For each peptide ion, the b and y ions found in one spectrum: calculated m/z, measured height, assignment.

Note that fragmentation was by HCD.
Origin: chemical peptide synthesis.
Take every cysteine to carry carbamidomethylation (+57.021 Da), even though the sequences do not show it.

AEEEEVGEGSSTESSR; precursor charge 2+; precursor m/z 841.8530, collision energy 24
175.119 3 y1
201.087 11 b2
262.151 2 y2
330.130 9 b3
349.183 7 y3
459.172 9 b4
478.226 4 y4
579.273 5 y5
588.215 26 b5
666.305 11 y6
677.292 3 y13(2+)
687.283 24 b6
741.813 8 y14(2+)
744.305 7 b7
753.337 9 y7
810.359 43 y8
873.347 8 b8
930.369 2 b9
939.401 14 y9
996.423 100 y10
1017.401 2 b10
1095.491 32 y11
1224.534 14 y12
1353.576 6 y13

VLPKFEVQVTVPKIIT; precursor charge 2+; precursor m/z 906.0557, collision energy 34
120.066 1 y1
213.160 32 b2
233.150 9 y2
310.213 1 b3
346.234 5 y3
438.307 12 b4
471.276 4 b8(2+)
474.329 8 y4
520.811 3 b9(2+)
571.381 100 y5
585.376 14 b5
670.450 9 y6
714.419 15 b6
771.497 6 y7
789.984 10 b14(2+)
799.979 17 y14(2+)
813.487 11 b7
846.527 2 b15(2+)
870.566 4 y8
941.545 13 b8
998.624 5 y9
1040.614 8 b9
1097.693 6 y10
1141.662 20 b10
1226.735 5 y11
1240.730 12 b11
1373.804 10 y12
1501.899 2 y13
1598.952 8 y14

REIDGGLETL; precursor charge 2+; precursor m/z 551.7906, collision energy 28
132.102 20 y1
233.150 47 y2
286.145 2 b5(2+)
286.151 2 b2
314.656 1 b6(2+)
362.192 1 y3
371.198 1 b7(2+)
399.235 3 b3
435.719 1 b8(2+)
486.243 7 b9(2+)
514.262 23 b4
571.283 4 b5
628.305 52 b6
741.389 68 b7
870.432 100 b8
971.479 14 b9